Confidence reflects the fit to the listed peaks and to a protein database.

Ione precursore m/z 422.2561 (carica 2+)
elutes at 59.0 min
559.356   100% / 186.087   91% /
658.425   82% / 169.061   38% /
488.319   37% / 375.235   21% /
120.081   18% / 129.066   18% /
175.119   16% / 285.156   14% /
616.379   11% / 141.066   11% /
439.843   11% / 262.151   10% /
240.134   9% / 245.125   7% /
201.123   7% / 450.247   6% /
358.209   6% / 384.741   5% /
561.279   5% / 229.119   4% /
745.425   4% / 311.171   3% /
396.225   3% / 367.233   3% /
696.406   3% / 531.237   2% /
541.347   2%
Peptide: GQVALLSR
Match confidence: confident
Competing matches: none found
Molecular formula: C36H66N12O11
Bond coverage: 6 of 7
Species: Homo sapiens
Measured neutral mass: 842.498 Da
Order not shown by the fragments: G1-Q2
Ion assignments:
- 169.061: b2-NH3
- 175.119: y1
- 186.087: b2
- 201.123: int LS
- 245.125: y2-NH3
- 262.151: y2
- 285.156: b3
- 358.209: y3-NH3
- 375.235: y3
- 384.741: y7-H2O^2
- 488.319: y4
- 541.347: y5-H2O
- 559.356: y5
- 658.425: y6

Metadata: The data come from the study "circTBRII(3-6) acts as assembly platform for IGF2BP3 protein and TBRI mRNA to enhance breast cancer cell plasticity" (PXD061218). The sample was sourced from Homo sapiens. Protein digestion was performed with trypsin. Instrument used: Orbitrap Exploris 480. Fragmentation used: HCD.